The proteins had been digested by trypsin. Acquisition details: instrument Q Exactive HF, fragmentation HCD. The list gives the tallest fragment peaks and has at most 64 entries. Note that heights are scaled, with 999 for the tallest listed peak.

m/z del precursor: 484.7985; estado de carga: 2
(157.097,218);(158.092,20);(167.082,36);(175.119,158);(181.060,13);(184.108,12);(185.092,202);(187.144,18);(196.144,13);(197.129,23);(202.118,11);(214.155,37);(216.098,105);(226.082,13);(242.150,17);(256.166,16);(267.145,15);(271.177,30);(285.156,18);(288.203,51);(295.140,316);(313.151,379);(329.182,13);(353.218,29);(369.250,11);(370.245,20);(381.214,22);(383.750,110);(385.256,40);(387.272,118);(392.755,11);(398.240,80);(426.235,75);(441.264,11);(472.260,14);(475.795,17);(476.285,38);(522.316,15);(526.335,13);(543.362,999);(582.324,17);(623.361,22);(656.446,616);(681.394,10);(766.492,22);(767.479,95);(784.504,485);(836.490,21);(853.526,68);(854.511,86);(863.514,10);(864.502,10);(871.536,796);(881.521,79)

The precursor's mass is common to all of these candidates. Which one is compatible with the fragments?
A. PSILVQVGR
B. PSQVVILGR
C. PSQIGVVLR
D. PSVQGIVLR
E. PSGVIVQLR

C

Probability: 99%
Fragment annotation:
157.097	a2
158.092	y1-NH3
167.082	b2-H2O
175.119	y1
185.092	b2
214.155	int QI-CO
216.098	int SQ
242.150	int QI
256.166	int GVV
271.177	y2-NH3
285.156	a3
288.203	y2
295.140	b3-H2O
313.151	b3
329.182	int SQI
369.250	int IGVV
370.245	y3-NH3
387.272	y3
392.755	y7++
398.240	a4
426.235	b4
475.795	prec-H2O++
476.285	prec-NH3++
526.335	y5-NH3
543.362	y5
582.324	b6
656.446	y6
681.394	b7
767.479	y7-NH3
784.504	y7
853.526	y8-H2O
854.511	y8-NH3
871.536	y8